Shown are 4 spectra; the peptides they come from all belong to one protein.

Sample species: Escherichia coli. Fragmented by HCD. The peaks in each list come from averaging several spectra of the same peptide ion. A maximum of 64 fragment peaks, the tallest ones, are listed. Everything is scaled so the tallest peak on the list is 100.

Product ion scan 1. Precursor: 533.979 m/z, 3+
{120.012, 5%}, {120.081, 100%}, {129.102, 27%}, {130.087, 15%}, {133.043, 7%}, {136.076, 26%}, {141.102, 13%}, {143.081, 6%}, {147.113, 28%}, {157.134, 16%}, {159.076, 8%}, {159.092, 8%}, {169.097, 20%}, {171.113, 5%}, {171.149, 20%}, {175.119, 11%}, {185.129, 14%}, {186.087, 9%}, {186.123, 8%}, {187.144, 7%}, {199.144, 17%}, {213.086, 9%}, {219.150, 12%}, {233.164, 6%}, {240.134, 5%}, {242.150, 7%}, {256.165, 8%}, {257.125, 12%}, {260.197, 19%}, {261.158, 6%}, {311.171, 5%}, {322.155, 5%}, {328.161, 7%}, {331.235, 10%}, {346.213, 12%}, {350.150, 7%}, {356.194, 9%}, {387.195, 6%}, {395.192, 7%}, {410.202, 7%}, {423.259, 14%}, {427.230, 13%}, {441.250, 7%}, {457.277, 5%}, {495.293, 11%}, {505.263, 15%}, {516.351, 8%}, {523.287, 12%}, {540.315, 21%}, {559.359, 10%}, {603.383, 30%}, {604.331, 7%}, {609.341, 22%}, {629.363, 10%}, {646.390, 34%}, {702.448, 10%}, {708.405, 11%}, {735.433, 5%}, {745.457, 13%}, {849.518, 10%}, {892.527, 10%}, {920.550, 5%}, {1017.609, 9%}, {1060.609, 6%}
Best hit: IAAANVPAFVSGK[Carbamyl]ALK, 99%
Peak assignments:
y_1 +K 147.113
y_2 +L 260.197
y_3 +A 331.235
y_5 +GK[Carbamyl] 559.359
y_6 +S 646.390
y_7 +V 745.457
y_8 +F 892.527
y_10 +PA 1060.609
b_2 +IA 185.129
b_3 +A 256.165
b_5 +AN 441.250
b_6 +V 540.315
b_8 +PA 708.405
y_1-H2O 129.102
y_1-NH3 130.087
y_6-NH3 629.363
b_6-NH3 523.287
a_2 157.134
int(PA-CO) 141.102
int(AA) 143.081
int(PA) 169.097
int(AN) 186.087
int(AAN) 257.125
int(NVP) 311.171
int(AAAN) 328.161
int(AANV) 356.194
int(SGK[Carbamyl]A) 387.195
immonium F 120.081

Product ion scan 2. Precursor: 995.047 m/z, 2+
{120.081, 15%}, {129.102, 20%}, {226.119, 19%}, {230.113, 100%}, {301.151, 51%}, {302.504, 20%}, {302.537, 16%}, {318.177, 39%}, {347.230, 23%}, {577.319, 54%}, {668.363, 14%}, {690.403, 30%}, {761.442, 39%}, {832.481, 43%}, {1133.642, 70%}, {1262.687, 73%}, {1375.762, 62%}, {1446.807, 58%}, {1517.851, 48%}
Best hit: TQAK[Carbamyl]AALESTLAAITESLK, 99%
Peak assignments:
y_3 +SLK 347.230
y_5 +TE 577.319
y_6 +I 690.403
y_7 +A 761.442
y_8 +A 832.481
y_11 +STL 1133.642
y_12 +E 1262.687
y_13 +L 1375.762
y_14 +A 1446.807
y_15 +A 1517.851
b_2 +TQ 230.113
b_3 +A 301.151
y_1-H2O 129.102

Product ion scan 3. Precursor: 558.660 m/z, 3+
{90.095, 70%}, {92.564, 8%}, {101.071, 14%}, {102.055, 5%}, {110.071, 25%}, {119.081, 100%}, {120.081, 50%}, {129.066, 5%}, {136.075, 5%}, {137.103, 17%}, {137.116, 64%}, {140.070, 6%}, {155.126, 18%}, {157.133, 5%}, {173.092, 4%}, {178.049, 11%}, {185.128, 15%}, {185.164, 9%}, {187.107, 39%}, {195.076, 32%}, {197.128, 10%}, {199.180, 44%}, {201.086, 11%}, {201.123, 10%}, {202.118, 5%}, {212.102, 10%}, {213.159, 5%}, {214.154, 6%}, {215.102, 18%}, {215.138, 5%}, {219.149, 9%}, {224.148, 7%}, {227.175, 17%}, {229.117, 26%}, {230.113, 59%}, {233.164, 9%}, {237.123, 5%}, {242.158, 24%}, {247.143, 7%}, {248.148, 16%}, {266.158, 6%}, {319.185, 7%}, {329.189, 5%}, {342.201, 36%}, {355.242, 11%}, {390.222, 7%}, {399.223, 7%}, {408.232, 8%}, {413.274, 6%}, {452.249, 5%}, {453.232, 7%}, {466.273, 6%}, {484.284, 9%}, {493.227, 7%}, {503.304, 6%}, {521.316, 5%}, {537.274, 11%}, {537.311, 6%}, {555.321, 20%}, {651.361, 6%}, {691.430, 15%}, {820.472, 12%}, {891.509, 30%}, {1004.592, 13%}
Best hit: TQLIDVIAEK[Label:13C(6)15N(2)]AELSK[Label:13C(6)15N(2)], 99%
Peak assignments:
y_1 +K[Label:13C(6)15N(2)] 155.126
y_2 +S 242.158
y_3 +L 355.242
y_4 +E 484.284
y_5 +A 555.321
y_6 +K[Label:13C(6)15N(2)] 691.430
y_7 +E 820.472
y_8 +A 891.509
y_9 +I 1004.592
b_2 +TQ 230.113
y_1-H2O 137.116
y_2-H2O 224.148
y_4-H2O 466.273
y_5-H2O 537.311
b_2-H2O 212.102
b_12-H2O++ 651.361
a_2 202.118
int(LID) 342.201
int(DVIA) 399.223
int(AEK[Label:13C(6)15N(2)]A) 408.232
immonium Q 101.071
immonium E 102.055

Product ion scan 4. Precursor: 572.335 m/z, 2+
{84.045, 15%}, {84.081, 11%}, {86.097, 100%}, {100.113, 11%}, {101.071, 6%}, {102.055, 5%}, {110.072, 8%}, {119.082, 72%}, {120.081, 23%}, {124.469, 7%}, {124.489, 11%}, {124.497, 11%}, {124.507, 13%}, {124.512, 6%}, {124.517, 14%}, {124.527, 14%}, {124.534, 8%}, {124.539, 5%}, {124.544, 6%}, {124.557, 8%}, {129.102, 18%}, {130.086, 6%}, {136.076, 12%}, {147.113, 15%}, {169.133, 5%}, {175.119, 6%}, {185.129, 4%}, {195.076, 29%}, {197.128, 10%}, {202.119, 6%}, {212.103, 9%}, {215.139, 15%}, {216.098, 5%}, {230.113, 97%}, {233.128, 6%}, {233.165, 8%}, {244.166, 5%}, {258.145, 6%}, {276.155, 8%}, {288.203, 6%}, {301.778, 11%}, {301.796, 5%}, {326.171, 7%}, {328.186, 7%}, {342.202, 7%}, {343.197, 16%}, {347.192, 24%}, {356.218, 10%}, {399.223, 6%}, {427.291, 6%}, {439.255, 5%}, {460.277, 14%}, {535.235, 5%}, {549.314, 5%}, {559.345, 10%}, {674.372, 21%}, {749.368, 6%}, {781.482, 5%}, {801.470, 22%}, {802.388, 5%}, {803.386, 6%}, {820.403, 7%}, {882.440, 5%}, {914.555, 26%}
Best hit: TQLI[Methyl]DVIAEK, 99%
Peak assignments:
y_1 +K 147.113
y_2 +E 276.155
y_3 +A 347.192
y_4 +I 460.277
y_5 +V 559.345
y_6 +D 674.372
y_7 +I[Methyl] 801.470
y_8 +L 914.555
b_2 +TQ 230.113
b_3 +L 343.197
y_1-H2O 129.102
y_1-NH3 130.086
y_2-H2O 258.145
b_2-H2O 212.103
b_3-NH3 326.171
a_2 202.119
int(IA) 185.129
int(DVI) 328.186
int(I[Methyl]DV) 342.202
int(LI[Methyl]D) 356.218
int(DVIA) 399.223
immonium E-H2O 84.045
immonium K-NH3 84.081
immonium L/I 86.097
immonium Q 101.071
immonium E 102.055

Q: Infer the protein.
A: DNA-binding protein HU-alpha (hupA, P0ACF0).

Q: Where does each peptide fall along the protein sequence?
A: TQLIDVIAEK (4-13), TQLIDVIAEKAELSK (4-18), TQAKAALESTLAAITESLK (19-37), IAAANVPAFVSGKALK (71-86).

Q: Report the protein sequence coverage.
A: They cover 50 of 90 residues (56%).